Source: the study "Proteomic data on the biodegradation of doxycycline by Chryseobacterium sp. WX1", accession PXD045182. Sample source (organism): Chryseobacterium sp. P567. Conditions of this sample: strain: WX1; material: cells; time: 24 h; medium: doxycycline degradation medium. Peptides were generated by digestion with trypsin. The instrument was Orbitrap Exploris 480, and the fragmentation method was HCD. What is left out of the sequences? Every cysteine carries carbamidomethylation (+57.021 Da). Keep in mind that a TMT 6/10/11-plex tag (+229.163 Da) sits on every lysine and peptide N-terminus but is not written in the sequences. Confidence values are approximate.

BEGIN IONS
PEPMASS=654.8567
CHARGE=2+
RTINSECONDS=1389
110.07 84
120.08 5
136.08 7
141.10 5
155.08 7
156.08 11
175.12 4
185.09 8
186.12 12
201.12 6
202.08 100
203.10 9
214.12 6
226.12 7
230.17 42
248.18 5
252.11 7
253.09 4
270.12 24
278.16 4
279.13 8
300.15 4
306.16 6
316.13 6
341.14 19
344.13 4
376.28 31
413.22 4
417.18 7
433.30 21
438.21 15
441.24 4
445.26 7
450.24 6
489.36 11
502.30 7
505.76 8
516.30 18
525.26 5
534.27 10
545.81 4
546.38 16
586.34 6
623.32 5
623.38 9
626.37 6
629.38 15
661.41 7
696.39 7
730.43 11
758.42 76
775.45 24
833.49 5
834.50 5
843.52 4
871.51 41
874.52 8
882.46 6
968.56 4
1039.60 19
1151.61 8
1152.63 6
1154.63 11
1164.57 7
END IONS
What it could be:
1) NTAIEIPAHN, 99%
Modifications: only the fixed ones
Monoisotopic mass: 1307.7037 Da
Precursor mass error: -3.7 ppm
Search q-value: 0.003
Measured neutral mass: 1307.699 Da
Peptide ends: one end was not made by the enzyme
Stretches of unproven order: N1-T2, H9-N10
Assigned peaks: 110.07: imm(H), 230.17: tag ion, 252.11: y2-H2O, 253.09: y2-NH3, 270.12: y2, 306.16: int. PAH, 438.21: y4, 445.26: b2, 516.30: b3, 534.27: y5-NH3, 629.38: b4, 730.43: a5, 758.42: b5, 843.52: a6, 871.51: b6, 968.56: b7, 1039.60: b8